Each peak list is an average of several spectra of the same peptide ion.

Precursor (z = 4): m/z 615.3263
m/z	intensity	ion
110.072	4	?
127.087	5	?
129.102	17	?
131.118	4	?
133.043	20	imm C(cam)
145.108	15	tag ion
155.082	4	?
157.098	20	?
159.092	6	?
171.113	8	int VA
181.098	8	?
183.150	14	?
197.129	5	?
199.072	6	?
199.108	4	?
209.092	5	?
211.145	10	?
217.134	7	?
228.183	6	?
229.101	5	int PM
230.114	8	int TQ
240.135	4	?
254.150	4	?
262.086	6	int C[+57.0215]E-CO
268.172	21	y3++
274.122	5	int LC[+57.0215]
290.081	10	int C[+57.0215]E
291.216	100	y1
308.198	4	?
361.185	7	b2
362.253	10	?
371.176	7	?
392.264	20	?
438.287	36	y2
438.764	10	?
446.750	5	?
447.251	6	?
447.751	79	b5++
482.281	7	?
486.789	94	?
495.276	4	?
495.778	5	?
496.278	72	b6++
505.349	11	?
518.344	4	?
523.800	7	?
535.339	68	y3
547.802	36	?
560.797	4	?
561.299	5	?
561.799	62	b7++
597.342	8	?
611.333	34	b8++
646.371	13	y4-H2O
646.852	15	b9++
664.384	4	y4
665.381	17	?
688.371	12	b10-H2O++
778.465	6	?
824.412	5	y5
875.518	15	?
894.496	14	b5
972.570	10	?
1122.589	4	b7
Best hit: [+144.1021]-TDK[+144.1021]FNPMVATQLC[+57.0215]EPFK[+144.1021]
Estimated confidence: very high, 99%
Other contenders: none
Mods: an iTRAQ 4-plex tag on the N-terminus, an iTRAQ 4-plex tag on K3, carbamidomethylation on C13 and an iTRAQ 4-plex tag on K17
Calculated monoisotopic mass: 2457.2762 Da
Cleavages seen: 11 of 16
From protein: Aminopeptidase N (M1AAP, O96935)
Residues the ladder does not order: T1-D2, K3-N5, T10-L12

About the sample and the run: Sample species: Plasmodium falciparum. Fragmentation mode: HCD.